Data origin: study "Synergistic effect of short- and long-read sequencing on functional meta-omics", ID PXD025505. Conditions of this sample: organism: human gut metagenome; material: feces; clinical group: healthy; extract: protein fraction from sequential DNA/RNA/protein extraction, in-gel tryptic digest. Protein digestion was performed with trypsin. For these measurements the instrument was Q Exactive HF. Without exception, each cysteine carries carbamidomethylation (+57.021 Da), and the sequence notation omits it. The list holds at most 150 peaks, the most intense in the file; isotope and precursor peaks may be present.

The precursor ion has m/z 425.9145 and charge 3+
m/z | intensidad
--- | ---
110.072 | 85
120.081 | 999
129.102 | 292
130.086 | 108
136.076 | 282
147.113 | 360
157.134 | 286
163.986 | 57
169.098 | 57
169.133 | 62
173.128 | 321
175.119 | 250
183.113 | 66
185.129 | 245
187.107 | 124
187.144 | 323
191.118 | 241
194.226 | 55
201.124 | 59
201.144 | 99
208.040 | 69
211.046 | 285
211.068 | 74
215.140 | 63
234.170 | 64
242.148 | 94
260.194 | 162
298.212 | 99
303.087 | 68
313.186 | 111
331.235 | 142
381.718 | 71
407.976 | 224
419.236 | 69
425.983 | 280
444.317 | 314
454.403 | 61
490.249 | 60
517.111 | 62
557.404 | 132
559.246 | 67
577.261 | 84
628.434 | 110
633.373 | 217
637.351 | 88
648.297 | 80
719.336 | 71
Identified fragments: imm F = 120.081, y1-H2O = 129.102, y1-NH3 = 130.086, y1 = 147.113, y2 = 260.194, int(AII) = 298.212, y3 = 331.235, y4 = 444.317, y5 = 557.404, b5-H2O = 559.246, b5 = 577.261, y6 = 628.434, b6 = 648.297, b7 = 719.336
Interpretation: KDGEFAAIIALK - high
Mods: none
Elemental formula: C59H98N14O17
Bonds covered: 7 of 11
Observed mass: 1274.722 Da
Stretches of unproven order: K1-F5